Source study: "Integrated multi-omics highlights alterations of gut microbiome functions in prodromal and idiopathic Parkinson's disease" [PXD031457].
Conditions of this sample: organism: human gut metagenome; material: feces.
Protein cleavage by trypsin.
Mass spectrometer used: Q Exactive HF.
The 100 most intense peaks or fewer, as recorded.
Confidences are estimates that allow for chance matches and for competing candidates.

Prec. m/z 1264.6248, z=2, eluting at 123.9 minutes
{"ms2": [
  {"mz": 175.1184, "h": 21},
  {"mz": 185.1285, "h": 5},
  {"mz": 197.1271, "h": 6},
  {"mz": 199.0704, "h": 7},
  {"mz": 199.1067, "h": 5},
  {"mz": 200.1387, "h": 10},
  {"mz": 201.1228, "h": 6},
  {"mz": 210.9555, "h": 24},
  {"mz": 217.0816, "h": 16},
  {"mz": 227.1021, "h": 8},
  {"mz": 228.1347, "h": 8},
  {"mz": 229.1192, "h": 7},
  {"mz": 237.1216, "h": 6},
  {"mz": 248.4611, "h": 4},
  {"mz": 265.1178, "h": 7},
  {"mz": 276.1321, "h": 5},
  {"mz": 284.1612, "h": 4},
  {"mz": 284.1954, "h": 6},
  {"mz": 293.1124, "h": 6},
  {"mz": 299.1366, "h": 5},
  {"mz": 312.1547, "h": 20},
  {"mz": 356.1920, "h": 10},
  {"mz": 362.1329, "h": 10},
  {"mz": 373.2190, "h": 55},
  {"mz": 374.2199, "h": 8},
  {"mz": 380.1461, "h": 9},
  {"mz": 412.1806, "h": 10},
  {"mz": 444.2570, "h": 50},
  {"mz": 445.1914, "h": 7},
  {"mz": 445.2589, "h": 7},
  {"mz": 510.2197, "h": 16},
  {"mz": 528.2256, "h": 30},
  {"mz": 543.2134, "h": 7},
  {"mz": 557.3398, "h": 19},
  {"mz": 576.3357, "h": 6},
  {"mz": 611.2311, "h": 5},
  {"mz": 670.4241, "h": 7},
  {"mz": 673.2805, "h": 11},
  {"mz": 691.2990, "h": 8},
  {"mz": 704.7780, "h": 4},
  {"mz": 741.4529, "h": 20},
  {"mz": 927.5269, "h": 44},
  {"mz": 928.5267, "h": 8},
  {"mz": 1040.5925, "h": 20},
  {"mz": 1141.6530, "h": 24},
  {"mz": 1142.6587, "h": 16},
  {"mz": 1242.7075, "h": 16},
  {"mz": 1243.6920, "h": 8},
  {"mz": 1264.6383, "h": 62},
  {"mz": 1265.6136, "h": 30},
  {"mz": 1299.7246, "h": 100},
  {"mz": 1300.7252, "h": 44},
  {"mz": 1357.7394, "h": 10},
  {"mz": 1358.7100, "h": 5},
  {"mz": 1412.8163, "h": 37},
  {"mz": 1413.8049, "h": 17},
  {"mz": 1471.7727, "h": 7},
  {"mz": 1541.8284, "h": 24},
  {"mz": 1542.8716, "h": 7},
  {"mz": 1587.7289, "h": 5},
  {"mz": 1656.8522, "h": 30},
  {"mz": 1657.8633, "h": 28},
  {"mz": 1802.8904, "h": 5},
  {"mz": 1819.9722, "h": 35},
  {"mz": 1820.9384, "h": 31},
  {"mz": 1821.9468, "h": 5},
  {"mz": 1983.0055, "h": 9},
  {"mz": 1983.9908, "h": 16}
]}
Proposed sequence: ESLDTYYDELGTTLGEALLAPTR [99%]
PTMs: none
Formula: C111H174N26O41
Calculated mass: 2527.2330 Da
Bonds covered: 17 of 22
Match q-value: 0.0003
Neutral mass: 2527.235 Da
Order not fixed by the main ion series: E1-S2, L3-D4, G15-E16, P21-T22
Annotated peaks: 175.1184: y1, 185.1285: internal AL, 199.0704: b2-H2O, 199.1067: internal PT, 201.1228: internal SL, 217.0816: b2, 229.1192: internal LD, 237.1216: internal TY-CO, 265.1178: internal TY, 312.1547: b3-H2O, 356.1920: y3-NH3, 362.1329: internal DTY-H2O, 373.2190: y3, 374.2199: y3 isotope, 380.1461: internal DTY, 444.2570: y4, 445.1914: b4, 445.2589: y4 isotope, 528.2256: b5-H2O, 557.3398: y5, 670.4241: y6, 691.2990: b6-H2O, 741.4529: y7, 927.5269: y9, 928.5267: y9 isotope, 1040.5925: y10, 1141.6530: y11, 1142.6587: y11 isotope, 1242.7075: y12, 1299.7246: y13, 1300.7252: y13 isotope, 1412.8163: y14, 1541.8284: y15, 1656.8522: y16, 1657.8633: y16 isotope, 1802.8904: y17-NH3, 1983.0055: y18